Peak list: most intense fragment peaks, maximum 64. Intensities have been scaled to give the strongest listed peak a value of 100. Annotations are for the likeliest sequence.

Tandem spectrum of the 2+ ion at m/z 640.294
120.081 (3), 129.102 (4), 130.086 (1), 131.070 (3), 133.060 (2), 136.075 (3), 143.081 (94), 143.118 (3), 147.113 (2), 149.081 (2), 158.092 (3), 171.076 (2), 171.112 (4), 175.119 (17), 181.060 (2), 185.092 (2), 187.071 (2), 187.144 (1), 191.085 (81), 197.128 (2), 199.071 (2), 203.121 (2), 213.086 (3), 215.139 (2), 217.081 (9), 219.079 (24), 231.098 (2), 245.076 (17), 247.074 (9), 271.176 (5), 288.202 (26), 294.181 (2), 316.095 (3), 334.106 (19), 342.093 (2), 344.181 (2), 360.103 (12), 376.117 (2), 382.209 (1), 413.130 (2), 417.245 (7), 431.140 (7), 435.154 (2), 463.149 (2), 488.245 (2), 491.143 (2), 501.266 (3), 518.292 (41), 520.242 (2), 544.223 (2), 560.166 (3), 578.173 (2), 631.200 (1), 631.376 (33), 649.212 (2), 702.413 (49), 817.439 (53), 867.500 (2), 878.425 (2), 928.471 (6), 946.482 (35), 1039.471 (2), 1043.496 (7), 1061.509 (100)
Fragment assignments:
175.119	y1
288.202	y2
417.245	y3
518.292	y4
631.376	y5
702.413	y6
817.439	y7
946.482	y8
1061.509	y9
219.079	b2
334.106	b3
463.149	b4
578.173	b5
649.212	b6
158.092	y1-NH3
271.176	y2-NH3
501.266	y4-NH3
928.471	y8-H2O
1043.496	y9-H2O
316.095	b3-H2O
560.166	b5-H2O
631.200	b6-H2O
191.085	a2
435.154	a4
187.071	int(DA)
187.144	int(IT-CO)
197.128	int(IT-H2O)
213.086	int(TE-H2O)
215.139	int(IT)
217.081	int(DE-CO)
231.098	int(TE)
245.076	int(DE)
247.074	int(MD)
342.093	int(DED-H2O)
344.181	int(ITE)
360.103	int(DED)
376.117	int(MDE)
431.140	int(DEDA)
491.143	int(MDED)
Suggested sequence: SMDEDAITEIR
Probability: 0.99
Elemental formula: C51H86N14O22S | Calculated mass: 1278.5762 Da | Cleavages seen: 9 of 10 | Stretches of unproven order: S1-M2

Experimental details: Sample species: Marchantia polymorpha. The peptides come from proteins digested with trypsin. Fragmentation: HCD; instrument: Orbitrap Exploris 480.